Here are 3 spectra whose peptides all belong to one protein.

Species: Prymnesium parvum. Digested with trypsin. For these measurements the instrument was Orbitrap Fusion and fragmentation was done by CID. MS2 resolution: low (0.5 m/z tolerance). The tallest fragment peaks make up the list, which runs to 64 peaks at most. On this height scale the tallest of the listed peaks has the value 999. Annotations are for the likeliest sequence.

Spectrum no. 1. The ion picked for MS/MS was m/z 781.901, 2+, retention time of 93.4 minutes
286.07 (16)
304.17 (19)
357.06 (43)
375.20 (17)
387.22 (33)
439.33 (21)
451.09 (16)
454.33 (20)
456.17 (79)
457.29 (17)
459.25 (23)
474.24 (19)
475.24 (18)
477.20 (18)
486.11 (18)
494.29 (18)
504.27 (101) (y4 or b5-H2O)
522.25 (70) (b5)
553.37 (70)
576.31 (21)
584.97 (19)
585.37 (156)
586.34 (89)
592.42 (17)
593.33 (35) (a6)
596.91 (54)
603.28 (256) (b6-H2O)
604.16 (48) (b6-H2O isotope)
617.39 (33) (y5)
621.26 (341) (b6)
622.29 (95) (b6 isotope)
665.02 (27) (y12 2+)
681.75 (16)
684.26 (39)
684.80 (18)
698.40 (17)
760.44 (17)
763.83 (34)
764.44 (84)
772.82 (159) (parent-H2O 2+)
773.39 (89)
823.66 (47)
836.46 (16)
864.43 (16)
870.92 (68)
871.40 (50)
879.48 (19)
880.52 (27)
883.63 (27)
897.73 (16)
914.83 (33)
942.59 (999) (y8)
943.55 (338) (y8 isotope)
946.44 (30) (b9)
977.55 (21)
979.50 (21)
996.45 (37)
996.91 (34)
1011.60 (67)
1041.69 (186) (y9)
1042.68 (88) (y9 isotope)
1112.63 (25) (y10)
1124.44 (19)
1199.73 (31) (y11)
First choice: FSESAVPEVIELSR
Estimated confidence: very strong

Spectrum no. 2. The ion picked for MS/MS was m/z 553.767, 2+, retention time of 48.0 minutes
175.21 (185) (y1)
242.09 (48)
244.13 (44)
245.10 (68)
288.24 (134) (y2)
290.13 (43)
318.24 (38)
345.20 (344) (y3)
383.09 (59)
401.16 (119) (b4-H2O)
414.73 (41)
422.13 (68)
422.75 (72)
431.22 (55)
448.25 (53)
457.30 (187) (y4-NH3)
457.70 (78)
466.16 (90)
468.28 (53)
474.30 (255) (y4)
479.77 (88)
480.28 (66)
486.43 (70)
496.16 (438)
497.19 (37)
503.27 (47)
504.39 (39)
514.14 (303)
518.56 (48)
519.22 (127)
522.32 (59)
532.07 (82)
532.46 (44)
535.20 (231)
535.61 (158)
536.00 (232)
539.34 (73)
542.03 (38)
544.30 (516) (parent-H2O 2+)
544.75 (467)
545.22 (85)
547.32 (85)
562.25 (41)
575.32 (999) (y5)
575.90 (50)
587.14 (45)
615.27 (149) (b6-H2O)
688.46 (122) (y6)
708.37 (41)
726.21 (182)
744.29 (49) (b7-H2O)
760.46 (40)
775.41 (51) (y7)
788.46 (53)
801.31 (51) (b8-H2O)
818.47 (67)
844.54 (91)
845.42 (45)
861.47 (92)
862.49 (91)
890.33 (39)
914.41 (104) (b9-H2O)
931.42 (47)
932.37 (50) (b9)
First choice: ESDSITEGLR
Estimated confidence: very strong

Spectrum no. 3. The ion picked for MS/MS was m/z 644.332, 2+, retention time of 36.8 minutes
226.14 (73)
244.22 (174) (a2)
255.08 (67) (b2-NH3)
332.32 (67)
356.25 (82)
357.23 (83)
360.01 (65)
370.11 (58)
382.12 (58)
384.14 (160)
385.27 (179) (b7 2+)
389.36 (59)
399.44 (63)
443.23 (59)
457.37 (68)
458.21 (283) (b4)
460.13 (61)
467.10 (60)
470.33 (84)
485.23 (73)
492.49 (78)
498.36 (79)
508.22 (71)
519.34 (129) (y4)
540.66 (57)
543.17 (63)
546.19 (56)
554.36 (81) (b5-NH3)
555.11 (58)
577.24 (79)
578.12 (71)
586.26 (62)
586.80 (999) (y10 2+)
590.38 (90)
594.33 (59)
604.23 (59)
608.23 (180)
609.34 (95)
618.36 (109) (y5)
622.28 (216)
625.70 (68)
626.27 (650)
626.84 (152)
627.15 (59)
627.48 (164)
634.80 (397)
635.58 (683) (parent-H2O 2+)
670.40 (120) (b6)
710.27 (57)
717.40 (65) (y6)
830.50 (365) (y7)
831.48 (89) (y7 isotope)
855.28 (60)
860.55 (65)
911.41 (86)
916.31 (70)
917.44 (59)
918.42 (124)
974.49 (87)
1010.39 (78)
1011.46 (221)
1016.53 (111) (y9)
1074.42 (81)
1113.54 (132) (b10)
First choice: DRADLVVTNER
Estimated confidence: very strong

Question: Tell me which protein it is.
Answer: AAA+ ATPase domain-containing protein (AB1Y20_001654, A0AB34KE80).